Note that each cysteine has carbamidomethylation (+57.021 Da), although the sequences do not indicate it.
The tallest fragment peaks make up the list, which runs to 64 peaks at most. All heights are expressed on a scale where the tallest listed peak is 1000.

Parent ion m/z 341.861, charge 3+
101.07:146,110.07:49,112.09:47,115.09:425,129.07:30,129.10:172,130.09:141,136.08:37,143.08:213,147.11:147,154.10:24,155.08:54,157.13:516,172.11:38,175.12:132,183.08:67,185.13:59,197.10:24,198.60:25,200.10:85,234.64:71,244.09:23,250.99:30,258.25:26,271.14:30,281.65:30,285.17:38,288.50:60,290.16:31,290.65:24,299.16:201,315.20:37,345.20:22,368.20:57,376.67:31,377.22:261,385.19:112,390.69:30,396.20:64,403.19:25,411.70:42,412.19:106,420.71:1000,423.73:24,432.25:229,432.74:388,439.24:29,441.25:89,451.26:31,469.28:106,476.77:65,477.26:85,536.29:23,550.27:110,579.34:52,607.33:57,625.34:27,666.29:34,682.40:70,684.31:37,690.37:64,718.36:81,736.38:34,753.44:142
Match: AAQAGRPGPAK
Confidence: 0.99
PTMs: none; Calculated monoisotopic mass: 1022.5621 Da; Explained intensity: 38%; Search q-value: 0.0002; Observed mass: 1022.561 Da; Order not fixed by the main ion series: G5-R6, P7-G8, P9-A10
Fragment annotation: 147.11 y1; 315.20 y3; 469.28 y5; 682.40 y7; 753.44 y8; 377.22 y8^2; 441.25 y9^2; 476.77 y10^2; 143.08 b2; 271.14 b3; 129.10 y1-H2O; 130.09 y1-NH3; 432.74 y9-NH3^2; 115.09 a2; 285.17 int(AGR); 101.07 immonium Q; 112.09 immonium R-NH3

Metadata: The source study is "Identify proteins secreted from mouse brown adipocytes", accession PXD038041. Sample organism: Mus musculus. Proteolysis: trypsin. Note that the instrument was Q Exactive.